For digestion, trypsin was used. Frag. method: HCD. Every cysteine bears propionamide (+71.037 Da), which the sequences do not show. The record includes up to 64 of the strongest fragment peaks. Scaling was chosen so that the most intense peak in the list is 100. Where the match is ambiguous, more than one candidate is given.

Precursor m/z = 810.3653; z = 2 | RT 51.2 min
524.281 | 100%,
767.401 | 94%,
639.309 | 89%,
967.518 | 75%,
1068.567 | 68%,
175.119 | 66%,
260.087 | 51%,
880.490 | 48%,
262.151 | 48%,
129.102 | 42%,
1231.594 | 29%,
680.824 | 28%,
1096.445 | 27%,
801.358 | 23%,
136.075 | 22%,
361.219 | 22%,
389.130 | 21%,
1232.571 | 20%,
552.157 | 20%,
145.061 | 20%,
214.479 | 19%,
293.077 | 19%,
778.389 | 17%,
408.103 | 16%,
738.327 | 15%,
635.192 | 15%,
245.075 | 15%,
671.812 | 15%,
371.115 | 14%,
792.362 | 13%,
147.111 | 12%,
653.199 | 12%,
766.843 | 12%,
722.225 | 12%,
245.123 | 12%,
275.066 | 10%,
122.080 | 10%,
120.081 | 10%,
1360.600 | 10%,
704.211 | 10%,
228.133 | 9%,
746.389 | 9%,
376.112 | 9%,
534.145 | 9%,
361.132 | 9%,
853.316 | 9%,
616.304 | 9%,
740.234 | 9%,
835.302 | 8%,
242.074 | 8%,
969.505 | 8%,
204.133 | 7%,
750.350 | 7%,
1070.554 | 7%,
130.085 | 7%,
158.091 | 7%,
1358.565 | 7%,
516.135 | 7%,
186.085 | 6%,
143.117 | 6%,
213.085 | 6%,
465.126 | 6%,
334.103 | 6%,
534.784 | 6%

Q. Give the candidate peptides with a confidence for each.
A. SGDEM[Dioxidation]TSLKDYVSR (confidence 90%)

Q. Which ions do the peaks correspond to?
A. 136.075 (Y immonium), 145.061 (b2), 158.091 (y1-17), 175.119 (y1), 242.074 (b3-18), 245.075 (internal DE), 245.123 (y2-17), 260.087 (b3), 262.151 (y2), 293.077 (internal EM[Dioxidation]), 361.132 (a4), 361.219 (y3), 371.115 (b4-18), 389.130 (b4), 408.103 (internal DEM[Dioxidation]), 465.126 (internal GDEM[Dioxidation]), 524.281 (y4), 534.145 (b5-18), 534.784 (y9(2+)), 552.157 (b5), 616.304 (y10(2+)), 635.192 (b6-18), 639.309 (y5), 653.199 (b6), 671.812 (y11-18(2+)), 680.824 (y11(2+)), 722.225 (b7-18), 738.327 (y12(2+)), 740.234 (b7), 766.843 (y13(2+)), 767.401 (y6), 801.358 (prec-18(2+)), 835.302 (b8-18), 853.316 (b8), 880.490 (y7), 967.518 (y8), 1068.567 (y9), 1096.445 (b10), 1231.594 (y10), 1358.565 (b12)

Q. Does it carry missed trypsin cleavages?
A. 1 altogether: after K9.

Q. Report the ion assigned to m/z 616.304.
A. m/z 616.304 corresponds to y10(2+), i.e. the last 10 residues (MTSLKDYVSR), charge 2+.

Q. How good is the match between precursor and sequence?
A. Using the theoretical m/z of 810.3645, one obtains an error of +1.0 ppm.